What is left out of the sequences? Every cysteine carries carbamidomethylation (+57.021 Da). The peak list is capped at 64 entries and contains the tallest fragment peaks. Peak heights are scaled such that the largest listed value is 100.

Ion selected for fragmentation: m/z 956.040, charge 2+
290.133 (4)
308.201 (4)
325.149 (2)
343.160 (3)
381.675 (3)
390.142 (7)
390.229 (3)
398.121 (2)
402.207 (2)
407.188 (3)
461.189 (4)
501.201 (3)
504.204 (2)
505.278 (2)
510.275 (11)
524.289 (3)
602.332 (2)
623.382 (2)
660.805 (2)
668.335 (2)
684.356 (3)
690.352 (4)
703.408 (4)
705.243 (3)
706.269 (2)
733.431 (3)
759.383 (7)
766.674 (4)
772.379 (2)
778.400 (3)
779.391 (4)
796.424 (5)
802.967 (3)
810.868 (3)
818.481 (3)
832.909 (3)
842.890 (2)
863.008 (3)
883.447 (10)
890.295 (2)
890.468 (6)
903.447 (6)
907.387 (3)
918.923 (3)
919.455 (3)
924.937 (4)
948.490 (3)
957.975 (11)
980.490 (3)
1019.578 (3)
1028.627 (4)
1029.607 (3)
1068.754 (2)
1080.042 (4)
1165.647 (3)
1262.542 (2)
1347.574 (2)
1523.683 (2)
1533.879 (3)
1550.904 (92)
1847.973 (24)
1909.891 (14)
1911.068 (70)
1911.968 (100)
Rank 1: STTAPPIQSPLPVIPHQK - 60%
Interpreted peaks: y(7) 818.481 | y(9) 1028.627 | y(14) 1550.904 | b(3) 290.133 | b(8) 796.424 | b(9) 883.447 | b(10) 980.490 | y(14)-NH3 1533.879 | y(15)-NH3++ 802.967 | b(4)-H2O 343.160 | b(8)-H2O 778.400 | b(8)-NH3 779.391 | precursor 1911.068

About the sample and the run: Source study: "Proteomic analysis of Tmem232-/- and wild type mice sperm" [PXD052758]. This one is from Mus musculus. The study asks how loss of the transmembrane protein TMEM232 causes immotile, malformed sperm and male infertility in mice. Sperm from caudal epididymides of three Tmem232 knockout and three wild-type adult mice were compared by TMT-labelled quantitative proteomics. Sample conditions: material: sperm from caudal epididymis; time: 8 weeks old; multiplexed genotypes: Tmem232 knockout and wild type. Digestion enzyme: trypsin. Acquired on timsTOF Pro. Fragment peaks have been charge-reduced to 1+ wherever their charge could be determined.